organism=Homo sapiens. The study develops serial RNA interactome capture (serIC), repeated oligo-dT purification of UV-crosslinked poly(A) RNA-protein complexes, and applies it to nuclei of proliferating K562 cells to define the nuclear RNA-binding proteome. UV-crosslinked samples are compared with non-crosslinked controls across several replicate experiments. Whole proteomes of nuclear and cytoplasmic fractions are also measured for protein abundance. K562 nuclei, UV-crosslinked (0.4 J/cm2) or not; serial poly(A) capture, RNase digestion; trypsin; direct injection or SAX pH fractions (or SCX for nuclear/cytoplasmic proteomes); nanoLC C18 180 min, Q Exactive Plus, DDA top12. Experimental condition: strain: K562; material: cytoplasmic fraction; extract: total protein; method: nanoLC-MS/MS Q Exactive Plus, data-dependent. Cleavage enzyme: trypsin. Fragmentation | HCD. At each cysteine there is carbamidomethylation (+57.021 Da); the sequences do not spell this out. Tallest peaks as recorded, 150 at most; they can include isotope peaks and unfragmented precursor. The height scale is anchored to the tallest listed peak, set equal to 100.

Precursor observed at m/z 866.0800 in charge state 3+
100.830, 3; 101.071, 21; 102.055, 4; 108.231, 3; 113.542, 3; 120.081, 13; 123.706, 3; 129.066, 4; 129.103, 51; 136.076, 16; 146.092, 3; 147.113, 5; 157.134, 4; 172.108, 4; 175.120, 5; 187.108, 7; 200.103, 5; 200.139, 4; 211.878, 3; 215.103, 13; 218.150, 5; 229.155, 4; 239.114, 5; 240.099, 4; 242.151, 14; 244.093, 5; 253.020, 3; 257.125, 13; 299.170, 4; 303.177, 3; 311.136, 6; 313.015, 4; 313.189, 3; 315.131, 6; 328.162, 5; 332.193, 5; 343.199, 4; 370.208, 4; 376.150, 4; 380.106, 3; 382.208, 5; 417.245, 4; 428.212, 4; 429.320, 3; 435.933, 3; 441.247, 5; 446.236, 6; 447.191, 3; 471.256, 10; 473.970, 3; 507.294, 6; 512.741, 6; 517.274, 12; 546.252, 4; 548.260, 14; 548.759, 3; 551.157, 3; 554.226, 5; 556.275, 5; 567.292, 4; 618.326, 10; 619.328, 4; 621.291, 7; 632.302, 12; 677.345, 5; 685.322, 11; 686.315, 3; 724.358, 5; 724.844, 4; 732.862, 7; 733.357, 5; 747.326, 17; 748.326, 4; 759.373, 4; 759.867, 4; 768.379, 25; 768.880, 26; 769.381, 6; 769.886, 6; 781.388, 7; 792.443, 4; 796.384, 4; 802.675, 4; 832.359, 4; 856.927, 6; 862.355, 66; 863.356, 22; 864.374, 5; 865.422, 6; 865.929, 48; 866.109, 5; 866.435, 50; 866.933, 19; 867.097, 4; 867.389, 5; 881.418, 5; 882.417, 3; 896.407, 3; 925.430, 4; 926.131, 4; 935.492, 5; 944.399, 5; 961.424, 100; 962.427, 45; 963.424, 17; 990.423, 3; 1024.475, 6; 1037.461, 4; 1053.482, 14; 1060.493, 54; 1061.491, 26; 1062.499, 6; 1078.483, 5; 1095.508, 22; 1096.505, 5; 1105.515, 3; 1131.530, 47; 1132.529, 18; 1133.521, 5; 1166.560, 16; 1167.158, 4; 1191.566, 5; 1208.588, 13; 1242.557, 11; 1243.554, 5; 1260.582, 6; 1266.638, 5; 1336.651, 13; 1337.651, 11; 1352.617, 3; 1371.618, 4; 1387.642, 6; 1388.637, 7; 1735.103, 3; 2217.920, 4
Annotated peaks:
147.113	y1
218.150	y2
332.193	y3
446.236	y4
517.274	y5
632.302	y6
747.326	y7
862.355	y8
961.424	y9
1060.493	y10
1131.530	y11
1387.642	y13
215.103	b2
343.199	b3
471.256	b4
618.326	b5
781.388	b6
1024.475	b8
512.741	b8 2+
1095.508	b9
548.260	b9 2+
1208.588	b10
1336.651	b11
732.862	b12 2+
768.379	b13 2+
129.103	y1-H2O
200.139	y2-H2O
944.399	y9-NH3
1242.557	y12-NH3
621.291	y12-H2O 2+
685.322	y13-H2O 2+
1078.483	b9-NH3
1191.566	b10-NH3
759.373	b13-H2O 2+
759.867	b13-NH3 2+
187.108	a2
172.108	internal QA-CO
200.103	internal QA
242.151	internal LQ
244.093	internal DQ
257.125	internal QQ
299.170	internal QAV
313.189	internal QAL
315.131	internal DQA
328.162	internal QQA
370.208	internal LQQ
428.212	internal DQAL
441.247	internal QALQ
554.226	internal QFYD
567.292	internal KQFY
101.071	immonium Q
120.081	immonium F
136.076	immonium Y
548.759	b9 2+ isotope
619.328	b5 isotope
748.326	y7 isotope
768.880	b13 2+ isotope
769.381	b13 2+ 2nd isotope
769.886	b13 2+ 3rd isotope
863.356	y8 isotope
962.427	y9 isotope
963.424	y9 2nd isotope
1061.491	y10 isotope
1062.499	y10 2nd isotope
1096.505	b9 isotope
1132.529	y11 isotope
1243.554	y12-NH3 isotope
1337.651	b11 isotope
1388.637	y13 isotope
Ranking:
1. DVKQFYDQALQQAVVDDDANNAK isolated at M+1 - moderate
2. DVKQFYDQALQQ(+0.98)AVVDDDANNAK - very weak
Either deamidation, or the instrument picked a heavier isotope.
Protein match: CD81 antigen (CD81, P60033)